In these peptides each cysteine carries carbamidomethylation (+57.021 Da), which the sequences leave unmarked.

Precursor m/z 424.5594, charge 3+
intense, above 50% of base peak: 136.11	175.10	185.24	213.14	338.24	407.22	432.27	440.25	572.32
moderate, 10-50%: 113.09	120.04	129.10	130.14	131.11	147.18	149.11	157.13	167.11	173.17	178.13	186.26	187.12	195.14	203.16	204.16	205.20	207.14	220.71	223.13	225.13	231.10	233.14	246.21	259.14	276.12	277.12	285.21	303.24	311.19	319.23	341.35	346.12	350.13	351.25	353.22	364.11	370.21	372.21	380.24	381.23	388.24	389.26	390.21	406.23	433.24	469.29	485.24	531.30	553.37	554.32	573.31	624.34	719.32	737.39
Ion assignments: y1 +R at 175.10, y2 +Q at 303.24, y3 +H at 440.25, y4 +I at 553.37, y5 +A at 624.34, y6 +L at 737.39, y8³⁺ +HF at 341.35, b3 +YSH at 388.24, b6 +FLA at 719.32, b8²⁺ +IH at 485.24, y1-H2O at 157.13, y2-H2O at 285.21, b2-H2O at 233.14, a2 at 223.13, y9³⁺ or b3-H2O at 370.21, F immonium at 120.04, Y immonium at 136.11
Proposed peptide: YSHFLAIHQR (confident, 99%)
Elemental formula: C59H86N18O14 | Monoisotopic mass: 1270.6571 Da | Bonds covered: 8 of 9 | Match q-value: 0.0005 | Residues the ladder does not order: Y1-S2

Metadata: The sample analysed here came from Mus musculus. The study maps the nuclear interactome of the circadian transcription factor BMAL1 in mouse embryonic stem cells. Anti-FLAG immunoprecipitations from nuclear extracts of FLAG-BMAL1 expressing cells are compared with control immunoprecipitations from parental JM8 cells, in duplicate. Conditions of this sample: strain: embryonic stem cells; material: nuclear extract; genotype: FLAG-BMAL1 expressing; treatment: anti-FLAG immunoprecipitation; extract: anti-FLAG pull-down, on-bead tryptic digest. The protease used was trypsin. MS2 spectra: HCD, acquired on LTQ Orbitrap. MS2 resolution: low (0.5 m/z tolerance).